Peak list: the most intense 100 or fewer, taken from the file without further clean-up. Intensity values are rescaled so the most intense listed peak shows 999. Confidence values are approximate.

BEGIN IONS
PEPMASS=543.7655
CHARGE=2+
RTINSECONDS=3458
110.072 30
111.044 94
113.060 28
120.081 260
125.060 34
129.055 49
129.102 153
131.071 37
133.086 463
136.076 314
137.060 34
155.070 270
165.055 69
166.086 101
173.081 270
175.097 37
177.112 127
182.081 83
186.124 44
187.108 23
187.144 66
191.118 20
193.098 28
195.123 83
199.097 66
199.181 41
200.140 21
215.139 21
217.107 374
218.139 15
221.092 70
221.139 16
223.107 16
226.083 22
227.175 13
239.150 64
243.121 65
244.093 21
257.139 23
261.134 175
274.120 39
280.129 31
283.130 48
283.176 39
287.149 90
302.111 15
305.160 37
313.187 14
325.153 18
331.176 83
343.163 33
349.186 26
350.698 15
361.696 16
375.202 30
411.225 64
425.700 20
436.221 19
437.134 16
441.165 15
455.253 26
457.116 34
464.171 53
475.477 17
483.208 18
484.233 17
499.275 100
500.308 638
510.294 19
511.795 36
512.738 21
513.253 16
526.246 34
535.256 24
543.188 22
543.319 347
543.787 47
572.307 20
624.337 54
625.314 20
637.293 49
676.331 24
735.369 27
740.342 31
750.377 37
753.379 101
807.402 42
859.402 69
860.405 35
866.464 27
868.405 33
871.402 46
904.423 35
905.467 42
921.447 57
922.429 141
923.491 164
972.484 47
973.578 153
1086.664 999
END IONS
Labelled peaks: 166.086: y1 +F | 280.129: y2 +N | 186.124: b2 +GK | 349.186: b3 +Y | 436.221: b4 +S | 637.293: b6 +SN | 750.377: b7 +L | 807.402: b8 +G | 921.447: b9 +N | 331.176: b3-H2O | 904.423: b9-NH3 | 535.256: p-NH3(2+) | 120.081: immonium F | 136.076: immonium Y
Best hit: GKYSSNLGNF
Assignment confidence: probable
Could also be: -
Monoisotopic mass: 1085.5142 Da
Mass error: +2.1 ppm
Matched intensity: 14%
Bond coverage: 7 of 9
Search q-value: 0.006
Protein: Apoptosis inhibitor 5 (API5, Q9BZZ5)
Location: 486-495
Species: Homo sapiens
Residues the ladder does not order: G1-K2, S5-N6
Likely interfering peptide: YGIENVKTY (2+, m/z 543.78): 182.081: y1 | 221.092: b2 | 283.130: y2 | 411.225: y3 | 510.294: y4 | 624.337: y5 | 676.331: b6 | 753.379: y6 | 866.464: y7

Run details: This sample is of Homo sapiens origin. There was no protease digestion in this experiment. The spectra were recorded on Orbitrap Ascend.